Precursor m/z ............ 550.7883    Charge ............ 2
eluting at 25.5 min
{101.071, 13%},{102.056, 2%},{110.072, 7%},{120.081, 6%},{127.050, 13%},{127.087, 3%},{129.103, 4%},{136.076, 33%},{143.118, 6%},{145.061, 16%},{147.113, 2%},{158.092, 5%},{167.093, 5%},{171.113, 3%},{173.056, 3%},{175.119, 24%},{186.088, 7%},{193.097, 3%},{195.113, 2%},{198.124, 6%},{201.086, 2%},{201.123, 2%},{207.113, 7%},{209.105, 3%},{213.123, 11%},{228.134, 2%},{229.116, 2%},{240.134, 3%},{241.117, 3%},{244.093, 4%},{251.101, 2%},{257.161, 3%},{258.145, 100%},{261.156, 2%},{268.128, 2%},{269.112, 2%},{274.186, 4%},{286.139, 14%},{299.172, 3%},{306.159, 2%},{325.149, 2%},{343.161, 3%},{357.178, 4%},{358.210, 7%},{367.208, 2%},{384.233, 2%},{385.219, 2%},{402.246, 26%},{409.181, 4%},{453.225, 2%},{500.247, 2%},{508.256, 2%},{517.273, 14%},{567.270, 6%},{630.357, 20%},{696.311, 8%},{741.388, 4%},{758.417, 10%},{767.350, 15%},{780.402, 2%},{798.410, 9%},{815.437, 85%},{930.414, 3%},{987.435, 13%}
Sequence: [Carbamidomethyl]-DLGQLDQVR
Assignment confidence: favoured, 70%
Other candidates: D[Carbamidomethyl]LGQLDQVR (outside chance, 15%)
The peaks do not settle the modification site.
Source protein: Phenylalanine--tRNA ligase alpha subunit (pheS, A0A177N534)
Neutral mass: 1099.562 Da
Explained peaks (top candidate):
  258.145 a2
  815.437 y7
  402.246 y3
  175.119 y1
  630.357 y5
  145.061 a1
  517.273 y4
  286.139 b2
  101.071 imm. Q
  758.417 y6
  798.410 y7-17
  186.088 internal-GQ
  143.118 internal-LG-28
  158.092 y1-17
  244.093 internal-DQ
  741.388 y6-17
  274.186 y2
  357.178 internal-QLD
  173.056 b1
  171.113 internal-LG
  343.161 b3
  299.172 internal-LGQ
  257.161 y2-17
  500.247 y4-17
  385.219 y3-17
  201.123 internal-LD-28
  229.116 internal-LD
  325.149 b3-18
  228.134 internal-QV
  268.128 b2-18
  384.233 y3-18

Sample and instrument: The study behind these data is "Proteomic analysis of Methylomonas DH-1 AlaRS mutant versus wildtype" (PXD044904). The material is from Methylomonas sp. Sample details: strain: DH-1; material: cells; medium: nitrate mineral salts medium with 20% methane. Enzyme: trypsin. Instrument and fragmentation method: Q Exactive Plus, HCD.